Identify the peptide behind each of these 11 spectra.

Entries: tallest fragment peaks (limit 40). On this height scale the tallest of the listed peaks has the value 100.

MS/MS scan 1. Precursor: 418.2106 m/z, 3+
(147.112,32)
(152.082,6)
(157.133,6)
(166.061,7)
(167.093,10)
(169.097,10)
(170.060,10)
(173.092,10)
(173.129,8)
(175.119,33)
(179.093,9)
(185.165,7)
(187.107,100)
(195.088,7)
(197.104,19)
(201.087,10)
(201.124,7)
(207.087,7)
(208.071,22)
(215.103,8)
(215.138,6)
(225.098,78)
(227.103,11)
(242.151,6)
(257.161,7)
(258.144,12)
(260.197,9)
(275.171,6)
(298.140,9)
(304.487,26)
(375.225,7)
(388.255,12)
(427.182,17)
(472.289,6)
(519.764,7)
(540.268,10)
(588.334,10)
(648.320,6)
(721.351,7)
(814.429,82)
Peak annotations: 147.112 = y1 +K, 275.171 = y2 +Q, 388.255 = y3 +L, 588.334 = y5 +AE, 814.429 = y7 +PE, 519.764 = y9++ +SH, 215.103 = b2 +DV, 257.161 = y2-H2O, 258.144 = y2-NH3, 187.107 = a2, 173.092 = internal EA-CO, 197.104 = internal SH-CO, 201.087 = internal EA, 207.087 = internal SH-H2O, 225.098 = internal SH, 227.103 = internal PE, 242.151 = internal LQ, 298.140 = internal PEA, 427.182 = internal PEAE, 540.268 = internal PEAEL
Peptide call: DVSHPEAELQK
ID confidence: high
Calculated monoisotopic mass: 1251.6095 Da; Explained intensity: 68%; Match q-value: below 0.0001; Order not shown by the fragments: D1-V2, S3-H4, P5-E6, A7-E8

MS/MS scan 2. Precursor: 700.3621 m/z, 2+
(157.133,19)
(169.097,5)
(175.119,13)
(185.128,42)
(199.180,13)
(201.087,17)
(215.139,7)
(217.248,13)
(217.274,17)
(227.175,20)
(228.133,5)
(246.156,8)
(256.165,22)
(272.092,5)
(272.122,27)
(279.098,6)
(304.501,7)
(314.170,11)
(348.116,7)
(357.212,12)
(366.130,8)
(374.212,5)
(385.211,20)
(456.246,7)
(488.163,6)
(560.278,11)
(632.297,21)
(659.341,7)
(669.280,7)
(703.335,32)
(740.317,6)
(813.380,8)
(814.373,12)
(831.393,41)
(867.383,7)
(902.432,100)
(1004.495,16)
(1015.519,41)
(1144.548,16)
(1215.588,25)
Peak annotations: 175.119 = y1 +R, 246.156 = y2 +A, 374.212 = y3 +Q, 632.297 = y5 +EE, 703.335 = y6 +A, 831.393 = y7 +Q, 902.432 = y8 +A, 1015.519 = y9 +I, 1144.548 = y10 +E, 1215.588 = y11 +A, 185.128 = b2 +IA, 256.165 = b3 +A, 385.211 = b4 +E, 813.380 = y7-H2O, 814.373 = y7-NH3, 157.133 = a2, 357.212 = a4, 201.087 = internal AE, 272.122 = internal AAE, 314.170 = internal AEI
Peptide call: IAAEIAQAEEQAR
ID confidence: high
Calculated monoisotopic mass: 1398.7103 Da; Explained intensity: 73%; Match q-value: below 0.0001; Order not shown by the fragments: I1-A2

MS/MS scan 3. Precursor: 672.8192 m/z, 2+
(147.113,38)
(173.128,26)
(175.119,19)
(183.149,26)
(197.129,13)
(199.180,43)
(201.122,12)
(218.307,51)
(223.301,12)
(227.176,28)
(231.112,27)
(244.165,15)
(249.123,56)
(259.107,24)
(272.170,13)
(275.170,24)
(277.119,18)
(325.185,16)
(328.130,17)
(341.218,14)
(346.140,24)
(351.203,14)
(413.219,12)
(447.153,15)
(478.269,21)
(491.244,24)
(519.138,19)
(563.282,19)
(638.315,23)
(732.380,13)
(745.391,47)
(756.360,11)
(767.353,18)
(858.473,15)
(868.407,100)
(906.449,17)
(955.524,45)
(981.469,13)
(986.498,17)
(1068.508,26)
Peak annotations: 147.113 = y1 +K, 275.170 = y3 +GA, 491.244 = y5 +SE, 638.315 = y6 +F, 767.353 = y7 +E, 868.407 = y8 +T, 1068.508 = y10 +SI, 277.119 = b2 +EF, 201.122 = y2-NH3, 259.107 = b2-H2O, 346.140 = b3-H2O, 249.123 = a2
Peptide call: EFSITEFSEGAK
ID confidence: high
Calculated monoisotopic mass: 1343.6245 Da; Explained intensity: 39%; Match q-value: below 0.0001; Order not shown by the fragments: E1-F2, S3-I4, S8-E9, G10-A11

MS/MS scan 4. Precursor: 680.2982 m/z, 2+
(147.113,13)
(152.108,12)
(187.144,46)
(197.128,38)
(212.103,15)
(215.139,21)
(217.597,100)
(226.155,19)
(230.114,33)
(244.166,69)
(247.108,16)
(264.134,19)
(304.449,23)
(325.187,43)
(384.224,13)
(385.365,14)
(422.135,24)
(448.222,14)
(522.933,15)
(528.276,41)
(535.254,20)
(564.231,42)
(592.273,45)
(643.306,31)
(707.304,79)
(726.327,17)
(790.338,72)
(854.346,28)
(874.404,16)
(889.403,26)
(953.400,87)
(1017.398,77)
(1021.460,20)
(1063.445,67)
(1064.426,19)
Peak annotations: 147.113 = y1 +K, 244.166 = y2 +P, 448.222 = y4 +GM[Oxidation], 535.254 = y5 +S, 592.273 = y6 +G, 707.304 = y7 +D, 854.346 = y8 +M[Oxidation], 1017.398 = y9 +Y, 215.139 = b2 +LT, 226.155 = y2-H2O, 384.224 = y4-CH4SO, 528.276 = y6-CH4SO, 643.306 = y7-CH4SO, 790.338 = y8-CH4SO, 953.400 = y9-CH4SO, 564.231 = y10-H2O++, 197.128 = b2-H2O, 325.187 = b3-H2O, 187.144 = a2, 212.103 = internal TQ-H2O, 230.114 = internal TQ
Peptide call: LTQYM[Oxidation]DGSGM[Oxidation]PK
ID confidence: high
Calculated monoisotopic mass: 1358.5846 Da; Explained intensity: 69%; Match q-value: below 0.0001; Order not shown by the fragments: L1-T2, G9-M10

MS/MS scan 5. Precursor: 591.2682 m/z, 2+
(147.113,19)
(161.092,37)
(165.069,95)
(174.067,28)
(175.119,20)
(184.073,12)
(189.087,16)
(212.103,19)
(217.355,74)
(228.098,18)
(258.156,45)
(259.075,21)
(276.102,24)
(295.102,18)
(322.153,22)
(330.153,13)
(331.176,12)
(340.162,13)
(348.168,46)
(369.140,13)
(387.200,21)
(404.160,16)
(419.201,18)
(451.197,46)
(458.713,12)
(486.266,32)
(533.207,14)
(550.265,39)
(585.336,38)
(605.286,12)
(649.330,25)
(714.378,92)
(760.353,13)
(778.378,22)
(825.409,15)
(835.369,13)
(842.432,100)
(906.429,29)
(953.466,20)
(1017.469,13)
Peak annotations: 175.119 = y1 +R, 322.153 = y2 +M[Oxidation], 451.197 = y3 +E, 550.265 = y4 +V, 649.330 = y5 +V, 778.378 = y6 +E, 906.429 = y7 +Q, 276.102 = b2 +M[Oxidation]Q, 404.160 = b3 +Q, 533.207 = b4 +E, 258.156 = y2-CH4SO, 387.200 = y3-CH4SO, 486.266 = y4-CH4SO, 585.336 = y5-CH4SO, 714.378 = y6-CH4SO, 760.353 = y6-H2O, 842.432 = y7-CH4SO, 1017.469 = y8-NH3, 212.103 = b2-CH4SO, 259.075 = b2-NH3, 340.162 = b3-CH4SO
Peptide call: M[Oxidation]QQEVVEM[Oxidation]R
ID confidence: high
Calculated monoisotopic mass: 1180.5216 Da; Explained intensity: 57%; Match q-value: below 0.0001; Order not shown by the fragments: M1-Q2

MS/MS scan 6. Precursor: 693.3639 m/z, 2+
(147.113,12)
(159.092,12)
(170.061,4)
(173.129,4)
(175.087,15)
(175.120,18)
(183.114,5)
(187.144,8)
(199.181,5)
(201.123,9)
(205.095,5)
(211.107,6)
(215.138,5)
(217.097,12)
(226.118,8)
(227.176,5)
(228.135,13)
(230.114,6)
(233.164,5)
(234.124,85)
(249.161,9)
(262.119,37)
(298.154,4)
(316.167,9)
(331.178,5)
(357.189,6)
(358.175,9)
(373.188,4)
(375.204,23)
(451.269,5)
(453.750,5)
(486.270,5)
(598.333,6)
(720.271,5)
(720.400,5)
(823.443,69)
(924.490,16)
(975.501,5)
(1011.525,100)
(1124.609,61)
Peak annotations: 175.120 = y1 +R, 451.269 = y3 +LY, 598.333 = y4 +F, 823.443 = y6 +PQ, 924.490 = y7 +T, 1011.525 = y8 +S, 1124.609 = y9 +L, 262.119 = b2 +NF, 375.204 = b3 +L, 453.750 = y7-H2O++, 357.189 = b3-H2O, 358.175 = b3-NH3, 234.124 = a2, 173.129 = internal LS-CO, 183.114 = internal LS-H2O, 201.123 = internal LS, 226.118 = internal PQ, 373.188 = internal PQF, 486.270 = internal PQFL
Peptide call: NFLSTPQFLYR
ID confidence: high
Calculated monoisotopic mass: 1384.7139 Da; Explained intensity: 75%; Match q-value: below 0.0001; Order not shown by the fragments: N1-F2, P6-Q7, L9-Y10

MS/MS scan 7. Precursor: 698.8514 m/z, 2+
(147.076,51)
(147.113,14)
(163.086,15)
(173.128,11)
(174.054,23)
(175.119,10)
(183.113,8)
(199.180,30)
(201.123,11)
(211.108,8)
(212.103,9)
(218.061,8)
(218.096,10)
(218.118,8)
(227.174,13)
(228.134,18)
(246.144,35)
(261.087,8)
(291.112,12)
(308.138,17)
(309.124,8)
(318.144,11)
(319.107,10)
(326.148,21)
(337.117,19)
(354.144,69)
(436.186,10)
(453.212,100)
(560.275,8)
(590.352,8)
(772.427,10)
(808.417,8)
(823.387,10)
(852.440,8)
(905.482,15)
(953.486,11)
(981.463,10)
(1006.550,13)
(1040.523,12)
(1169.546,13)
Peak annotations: 147.113 = y1 +K, 590.352 = y5, 852.440 = y7 +FD, 953.486 = y8 +T, 1040.523 = y9 +S, 1169.546 = y10 +E, 228.134 = b2 +LN, 211.108 = b2-NH3
Peptide call: LNESTFDTQITK
ID confidence: fairly high
Calculated monoisotopic mass: 1395.6882 Da; Explained intensity: 13%; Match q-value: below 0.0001; Order not shown by the fragments: L1-N2, F6-D7, T8-T11

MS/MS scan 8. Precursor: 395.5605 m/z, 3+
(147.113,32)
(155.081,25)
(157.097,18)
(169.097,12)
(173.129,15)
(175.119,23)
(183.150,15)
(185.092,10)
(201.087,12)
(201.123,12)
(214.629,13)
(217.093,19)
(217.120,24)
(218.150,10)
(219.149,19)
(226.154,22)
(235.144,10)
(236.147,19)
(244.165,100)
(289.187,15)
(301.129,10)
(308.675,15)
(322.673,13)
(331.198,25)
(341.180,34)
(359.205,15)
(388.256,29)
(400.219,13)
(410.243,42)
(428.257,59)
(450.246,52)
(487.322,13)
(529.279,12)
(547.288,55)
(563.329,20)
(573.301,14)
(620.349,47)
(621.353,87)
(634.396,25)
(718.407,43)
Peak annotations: 147.113 = y1 +K, 244.165 = y2 +P, 331.198 = y3 +S, 214.629 = y4++ +P, 547.288 = b5, 322.673 = b6++ +P, 226.154 = y2-H2O, 157.097 = y3-H2O++, 410.243 = y4-H2O, 529.279 = b5-H2O, 169.097 = internal AP, 185.092 = internal PS, 201.087 = internal AE, 400.219 = internal KAEA
Peptide call: FKAEAPLPSPK
ID confidence: high
Calculated monoisotopic mass: 1183.6601 Da; Explained intensity: 36%; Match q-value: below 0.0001; Order not shown by the fragments: F1-A5

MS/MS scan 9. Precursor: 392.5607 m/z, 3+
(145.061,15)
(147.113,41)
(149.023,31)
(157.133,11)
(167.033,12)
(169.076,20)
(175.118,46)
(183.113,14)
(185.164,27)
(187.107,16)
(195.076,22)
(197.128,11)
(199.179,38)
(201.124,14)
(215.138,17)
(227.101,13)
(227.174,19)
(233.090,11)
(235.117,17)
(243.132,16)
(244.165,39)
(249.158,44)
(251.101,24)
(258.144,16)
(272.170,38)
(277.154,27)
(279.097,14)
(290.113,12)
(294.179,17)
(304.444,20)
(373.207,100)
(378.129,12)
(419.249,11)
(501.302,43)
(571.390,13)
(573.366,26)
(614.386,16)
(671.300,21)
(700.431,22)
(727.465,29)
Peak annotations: 147.113 = y1 +K, 373.207 = y3 +PE, 187.107 = y3++, 501.302 = y4 +K, 614.386 = y5 +L, 727.465 = y6 +L, 258.144 = y2-H2O, 145.061 = a2
Peptide call: GDYLLLKPEK
ID confidence: high
Calculated monoisotopic mass: 1174.6598 Da; Explained intensity: 29%; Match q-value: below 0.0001; Order not shown by the fragments: G1-L4, P8-E9

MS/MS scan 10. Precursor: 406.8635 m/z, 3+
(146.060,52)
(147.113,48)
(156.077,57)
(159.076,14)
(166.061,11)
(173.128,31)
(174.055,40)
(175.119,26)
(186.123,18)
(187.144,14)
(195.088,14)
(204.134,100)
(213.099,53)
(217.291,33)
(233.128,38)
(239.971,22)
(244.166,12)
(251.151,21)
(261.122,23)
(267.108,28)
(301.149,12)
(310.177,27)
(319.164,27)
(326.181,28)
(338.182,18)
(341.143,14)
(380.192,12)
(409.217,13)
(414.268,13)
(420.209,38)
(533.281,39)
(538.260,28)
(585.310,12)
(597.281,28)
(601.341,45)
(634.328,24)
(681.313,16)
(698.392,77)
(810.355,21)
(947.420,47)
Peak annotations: 147.113 = y1 +K, 681.313 = y5, 810.355 = y6 +E, 409.217 = b4, 538.260 = b5 +E
Peptide call: HVATEYQENK
ID confidence: fairly high
Calculated monoisotopic mass: 1217.5677 Da; Explained intensity: 10%; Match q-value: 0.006; Order not shown by the fragments: H1-T4, Y6-N9

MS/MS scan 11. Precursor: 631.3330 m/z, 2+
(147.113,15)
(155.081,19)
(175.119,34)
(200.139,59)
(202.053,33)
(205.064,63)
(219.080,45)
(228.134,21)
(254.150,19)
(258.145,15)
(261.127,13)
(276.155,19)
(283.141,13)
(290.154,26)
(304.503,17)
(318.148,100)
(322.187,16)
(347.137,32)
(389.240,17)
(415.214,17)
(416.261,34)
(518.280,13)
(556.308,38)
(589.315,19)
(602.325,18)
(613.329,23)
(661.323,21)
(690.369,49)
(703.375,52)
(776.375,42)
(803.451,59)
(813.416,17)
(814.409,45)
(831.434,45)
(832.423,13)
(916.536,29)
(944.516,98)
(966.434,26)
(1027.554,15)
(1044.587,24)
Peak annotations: 175.119 = y1 +R, 416.261 = y3 +QL, 602.325 = y5 +AD, 703.375 = y6 +T, 831.434 = y7 +Q, 944.516 = y8 +I, 205.064 = b2 +M[Oxidation]G, 318.148 = b3 +L, 813.416 = y7-H2O, 814.409 = y7-NH3, 254.150 = b3-CH4SO, 290.154 = a3
Peptide call: M[Oxidation]GLIQTADQLR
ID confidence: high
Calculated monoisotopic mass: 1260.6496 Da; Explained intensity: 43%; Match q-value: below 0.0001; Order not shown by the fragments: M1-G2, A7-D8, Q9-L10

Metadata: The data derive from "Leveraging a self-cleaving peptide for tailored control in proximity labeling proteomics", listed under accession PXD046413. The sample analysed here came from Homo sapiens. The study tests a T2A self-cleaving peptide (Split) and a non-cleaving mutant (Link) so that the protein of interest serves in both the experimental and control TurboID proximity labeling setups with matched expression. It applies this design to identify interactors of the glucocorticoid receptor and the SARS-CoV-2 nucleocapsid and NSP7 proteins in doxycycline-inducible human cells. The protein sample was treated with trypsin for digestion. Spectrometer: Q Exactive HF. The peak lists were processed by MaxQuant, which moves fragments of known charge to their 1+ m/z.